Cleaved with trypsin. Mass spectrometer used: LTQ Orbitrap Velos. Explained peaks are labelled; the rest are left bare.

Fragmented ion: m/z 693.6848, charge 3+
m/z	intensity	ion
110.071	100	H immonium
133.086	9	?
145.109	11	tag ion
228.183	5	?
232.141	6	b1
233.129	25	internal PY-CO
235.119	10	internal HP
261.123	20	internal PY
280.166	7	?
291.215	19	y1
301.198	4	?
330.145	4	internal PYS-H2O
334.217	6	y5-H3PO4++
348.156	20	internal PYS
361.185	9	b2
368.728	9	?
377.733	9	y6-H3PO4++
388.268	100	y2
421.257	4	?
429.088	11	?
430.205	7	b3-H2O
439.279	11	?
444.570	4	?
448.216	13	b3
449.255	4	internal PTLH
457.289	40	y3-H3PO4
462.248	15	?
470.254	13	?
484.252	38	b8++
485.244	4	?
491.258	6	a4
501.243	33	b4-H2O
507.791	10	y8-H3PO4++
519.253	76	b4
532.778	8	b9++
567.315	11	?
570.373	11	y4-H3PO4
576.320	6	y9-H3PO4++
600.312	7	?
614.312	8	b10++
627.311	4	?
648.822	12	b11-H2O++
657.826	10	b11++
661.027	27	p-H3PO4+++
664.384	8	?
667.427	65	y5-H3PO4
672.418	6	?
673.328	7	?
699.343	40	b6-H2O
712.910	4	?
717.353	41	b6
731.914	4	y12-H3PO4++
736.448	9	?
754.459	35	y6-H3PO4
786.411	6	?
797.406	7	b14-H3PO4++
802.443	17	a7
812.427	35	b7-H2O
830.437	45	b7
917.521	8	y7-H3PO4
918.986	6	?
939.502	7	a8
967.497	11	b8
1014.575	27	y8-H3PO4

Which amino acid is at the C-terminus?
Residue: lysine (K).

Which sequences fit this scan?
[+144.1021]-SESAPTLHPYSPLS[+79.9663]PK[+144.1021]
Estimated probability: 0.99

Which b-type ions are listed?
b1, b2, b3, b4, b6, b7, b8, b9, b10 and b11.

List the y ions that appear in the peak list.
y1 and y2.